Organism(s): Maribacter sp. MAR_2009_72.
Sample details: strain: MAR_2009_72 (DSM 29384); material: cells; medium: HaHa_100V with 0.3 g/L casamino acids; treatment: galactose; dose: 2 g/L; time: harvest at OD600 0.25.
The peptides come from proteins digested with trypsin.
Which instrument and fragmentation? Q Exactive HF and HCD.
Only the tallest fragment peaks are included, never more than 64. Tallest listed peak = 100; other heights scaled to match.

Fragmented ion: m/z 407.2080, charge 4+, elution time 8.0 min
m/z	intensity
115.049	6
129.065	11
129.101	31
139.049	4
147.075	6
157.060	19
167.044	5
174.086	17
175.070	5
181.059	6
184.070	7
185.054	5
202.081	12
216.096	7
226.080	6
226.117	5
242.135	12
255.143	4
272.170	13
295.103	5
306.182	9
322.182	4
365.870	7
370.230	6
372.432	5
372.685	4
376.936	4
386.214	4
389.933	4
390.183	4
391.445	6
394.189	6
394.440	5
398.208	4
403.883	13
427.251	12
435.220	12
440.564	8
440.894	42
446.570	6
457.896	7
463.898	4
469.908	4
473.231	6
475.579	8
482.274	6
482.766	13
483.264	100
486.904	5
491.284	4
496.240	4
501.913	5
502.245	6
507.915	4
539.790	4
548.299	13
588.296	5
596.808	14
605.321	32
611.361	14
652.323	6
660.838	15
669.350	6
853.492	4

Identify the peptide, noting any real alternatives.
NSSQNNQNKKPNPR
Est. probability: 0.99

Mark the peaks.
| m/z | ion |
|---|---|
| 147.075 | int SS-CO |
| 157.060 | int SS-H2O |
| 174.086 | a2 |
| 175.070 | int SS |
| 184.070 | b2-H2O |
| 185.054 | b2-NH3 |
| 202.081 | b2 |
| 216.096 | int SQ |
| 242.135 | y4++ |
| 255.143 | y2-NH3 |
| 272.170 | y2 |
| 306.182 | y5++ |
| 365.870 | y9+++ |
| 370.230 | y6++ |
| 386.214 | y3 |
| 403.883 | y10+++ |
| 427.251 | y7++ |
| 446.570 | y11+++ |
| 475.579 | y12+++ |
| 482.766 | y8-NH3++ |
| 483.264 | y4 |
| 491.284 | y8++ |
| 539.790 | y9-NH3++ |
| 548.299 | y9++ |
| 596.808 | y10-NH3++ |
| 605.321 | y10++ |
| 611.361 | y5 |
| 660.838 | y11-NH3++ |
| 669.350 | y11++ |
| 853.492 | y7 |